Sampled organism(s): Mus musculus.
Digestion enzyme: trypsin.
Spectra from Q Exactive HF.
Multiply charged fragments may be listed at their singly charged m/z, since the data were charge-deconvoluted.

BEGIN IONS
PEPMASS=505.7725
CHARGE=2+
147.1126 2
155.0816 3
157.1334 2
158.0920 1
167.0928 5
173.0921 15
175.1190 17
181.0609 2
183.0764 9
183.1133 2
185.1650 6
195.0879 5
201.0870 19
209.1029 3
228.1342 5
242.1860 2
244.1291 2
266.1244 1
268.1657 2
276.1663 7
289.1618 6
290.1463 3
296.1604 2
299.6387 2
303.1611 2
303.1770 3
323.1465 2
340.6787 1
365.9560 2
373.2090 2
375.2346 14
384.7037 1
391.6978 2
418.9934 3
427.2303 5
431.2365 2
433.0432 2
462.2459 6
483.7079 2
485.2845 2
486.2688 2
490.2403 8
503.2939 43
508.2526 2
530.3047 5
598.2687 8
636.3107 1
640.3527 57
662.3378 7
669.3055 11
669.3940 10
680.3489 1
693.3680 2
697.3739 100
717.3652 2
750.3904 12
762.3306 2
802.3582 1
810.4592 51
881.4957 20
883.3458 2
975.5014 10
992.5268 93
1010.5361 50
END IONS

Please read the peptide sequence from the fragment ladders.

The precursor, m/z 505.7725 with charge state 2+, has neutral mass 1009.530 Da.

In the y series, reading runs from the C-terminus and begins at water plus a proton (19.018):
y1 175.1190: +156.1012 = R
y2 276.1663: +101.0473 = T
y3 375.2346: +99.0683 = V
y4 503.2939: +128.0593 = Q
y5 640.3527: +137.0588 = H
y6 697.3739: +57.0212 = G
y7 810.4592: +113.0853 = L/I
y8 881.4957: +71.0365 = A
Difference between MH+ and the last y ion: 129.04 = E

b ions, from the N-terminus, starting at a proton (1.007):
b2 201.0870: +200.0797 = possibly A + E, or C + P
b 508.2526: +307.1656 = an unresolved gap
b 636.3107: +128.0581 = Q
Gap from the last b ion to MH+ - H2O: 356.22 = an unresolved gap

EALGHQVTR matches; calculated mass 1009.530 Da. The mass differences alone cannot distinguish L from I.

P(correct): 99%
Peaks accounted for:
175.12,y1 +R
276.17,y2 +T
375.23,y3 +V
503.29,y4 +Q
640.35,y5 +H
697.37,y6 +G
810.46,y7 +L
881.50,y8 +A
201.09,b2 +EA
508.25,b5 +LGH
636.31,b6 +Q
158.09,y1-17
485.28,y4-18
486.27,y4-17
680.35,y6-17
340.68,y6-17(2+)
183.08,b2-18
296.16,b3-18
490.24,b5-18
717.37,b7-18
173.09,a2
1010.54,parent
167.09,internal GH-28
195.09,internal GH
228.13,internal QV
266.12,internal HQ
323.15,internal GHQ